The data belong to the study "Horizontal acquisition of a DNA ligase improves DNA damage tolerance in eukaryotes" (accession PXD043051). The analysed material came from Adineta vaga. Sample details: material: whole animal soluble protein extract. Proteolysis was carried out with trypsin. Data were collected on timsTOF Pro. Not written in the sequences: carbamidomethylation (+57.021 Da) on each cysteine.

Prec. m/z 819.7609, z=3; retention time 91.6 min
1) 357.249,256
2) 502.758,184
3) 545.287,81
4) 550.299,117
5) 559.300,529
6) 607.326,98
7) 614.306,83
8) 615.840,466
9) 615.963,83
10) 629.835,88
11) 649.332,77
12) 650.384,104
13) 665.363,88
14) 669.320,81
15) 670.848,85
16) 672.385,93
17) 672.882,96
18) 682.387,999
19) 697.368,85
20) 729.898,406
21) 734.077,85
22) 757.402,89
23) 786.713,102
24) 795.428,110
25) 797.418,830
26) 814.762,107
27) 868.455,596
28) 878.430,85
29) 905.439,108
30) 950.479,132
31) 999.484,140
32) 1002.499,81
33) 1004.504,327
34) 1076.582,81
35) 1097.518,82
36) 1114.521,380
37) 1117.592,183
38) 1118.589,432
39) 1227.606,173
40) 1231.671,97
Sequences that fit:
1. EKVNDTAFVIIIDMADPNNPIK: strong
PTMs: none; Monoisotopic mass: 2456.2621 Da; Mass error: -0.5 ppm; Share of listed intensity explained: 74%; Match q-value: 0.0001
Fragment assignments: 357.249 y3+, 502.758 b9++, 550.299 b10-H2O++, 559.300 b10++, 607.326 b11-NH3++, 614.306 y11++, 615.840 b11++, 665.363 y6-NH3+, 669.320 b6-H2O+, 670.848 y12++, 672.385 b12++, 672.882 b12++ isotope, 682.387 y6+, 729.898 b13++, 797.418 y7+, 868.455 y8+, 905.439 b8+, 1004.504 b9+, 1114.521 y10+, 1117.592 b10+, 1227.606 y11+